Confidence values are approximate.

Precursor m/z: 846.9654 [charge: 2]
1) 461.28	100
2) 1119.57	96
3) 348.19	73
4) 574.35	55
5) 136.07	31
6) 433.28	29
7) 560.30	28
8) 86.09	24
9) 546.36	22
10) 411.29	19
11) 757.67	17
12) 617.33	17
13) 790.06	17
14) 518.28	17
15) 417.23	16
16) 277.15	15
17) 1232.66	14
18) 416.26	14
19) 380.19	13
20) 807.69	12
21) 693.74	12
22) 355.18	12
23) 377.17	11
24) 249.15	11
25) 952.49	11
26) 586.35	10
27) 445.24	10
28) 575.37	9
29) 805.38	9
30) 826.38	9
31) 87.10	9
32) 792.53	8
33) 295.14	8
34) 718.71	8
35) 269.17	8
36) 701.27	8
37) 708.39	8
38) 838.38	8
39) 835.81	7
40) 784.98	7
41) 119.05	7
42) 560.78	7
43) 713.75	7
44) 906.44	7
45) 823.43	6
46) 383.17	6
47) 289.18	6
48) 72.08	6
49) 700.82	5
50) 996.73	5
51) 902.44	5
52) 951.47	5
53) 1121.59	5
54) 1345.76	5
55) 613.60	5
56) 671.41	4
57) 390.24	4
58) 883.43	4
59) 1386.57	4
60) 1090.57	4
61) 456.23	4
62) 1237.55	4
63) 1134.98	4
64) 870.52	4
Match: LAYLIPAGASFATGAAAK (90%)
PTMs: none
Precursor error: -5.0 ppm
Matched intensity: 53%
Residues whose order the peaks leave open: L1-Y3, G8-A9, S10-K18
Marked peaks:
- b4, 461.28
- y13, 1119.57
- b3, 348.19
- b5, 574.35
- imm. Y, 136.07
- a4, 433.28
- y13 2+, 560.30
- imm. L/I, 86.09
- int YL, 277.15
- y14, 1232.66
- y9, 823.43
- y11, 951.47
- y15, 1345.76
- b6, 671.41
- int YLI, 390.24
- b9, 870.52

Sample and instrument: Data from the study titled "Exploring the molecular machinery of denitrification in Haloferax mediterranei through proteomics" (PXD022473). The origin of the sample is Haloferax mediterranei ATCC 33500. The sample: strain: R-4 (ATCC 33500); material: membrane fraction (detergent micelles); genotype: wild type; treatment: anaerobic with 50 mM nitrate (denitrifying); time: 6 days anaerobic incubation; medium: 20% salt water with 0.5% yeast extract; extract: Triton X-100 solubilised membrane proteins; method: reversed-phase peptide LC, positive ESI QTOF, Auto MS/MS. The enzyme used for digestion was trypsin. Fragmentation was done with CID.